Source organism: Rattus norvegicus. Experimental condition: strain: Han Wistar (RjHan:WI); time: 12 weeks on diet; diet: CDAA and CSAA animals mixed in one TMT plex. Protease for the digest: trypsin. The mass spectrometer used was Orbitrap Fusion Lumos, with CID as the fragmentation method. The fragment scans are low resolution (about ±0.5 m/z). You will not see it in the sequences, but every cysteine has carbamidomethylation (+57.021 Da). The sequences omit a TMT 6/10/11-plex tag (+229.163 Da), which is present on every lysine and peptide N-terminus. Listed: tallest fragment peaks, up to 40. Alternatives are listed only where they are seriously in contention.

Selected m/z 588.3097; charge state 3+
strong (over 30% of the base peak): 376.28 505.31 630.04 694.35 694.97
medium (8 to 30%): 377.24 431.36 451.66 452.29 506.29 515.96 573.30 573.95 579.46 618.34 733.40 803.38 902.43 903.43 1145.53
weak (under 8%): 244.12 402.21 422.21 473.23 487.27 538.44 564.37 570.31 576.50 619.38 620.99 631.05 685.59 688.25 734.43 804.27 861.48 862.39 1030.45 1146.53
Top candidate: GDAGSADVQDLEK
Confidence in the match: almost certain, 99%
Other contenders: none found
Chemical formula: C68[13C]8H125N17[15N]2O28 | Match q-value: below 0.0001 | Neutral mass: 1761.907 Da | Stretches of unproven order: G1-D2, G4-S5
Matched peaks:
- 376.28: y1
- 505.31: y2
- 618.34: y3
- 733.40: y4
- 861.48: y5
- 431.36: y5^2+
- 538.44: y7^2+
- 573.95: y8^2+
- 402.21: b2
- 473.23: b3
- 688.25: b6
- 803.38: b7
- 902.43: b8
- 451.66: b8^2+
- 1030.45: b9
- 515.96: b9^2+
- 1145.53: b10
- 573.30: b10^2+
- 630.04: b11^2+
- 694.35: b12^2+
- 487.27: y2-18
- 564.37: b10-18^2+
- 620.99: b11-18^2+
- 377.24: y1 M+1
- 506.29: y2 M+1
- 619.38: y3 M+1
- 734.43: y4 M+1
- 804.27: b7 M+1
- 862.39: y5 M+1
- 903.43: b8 M+1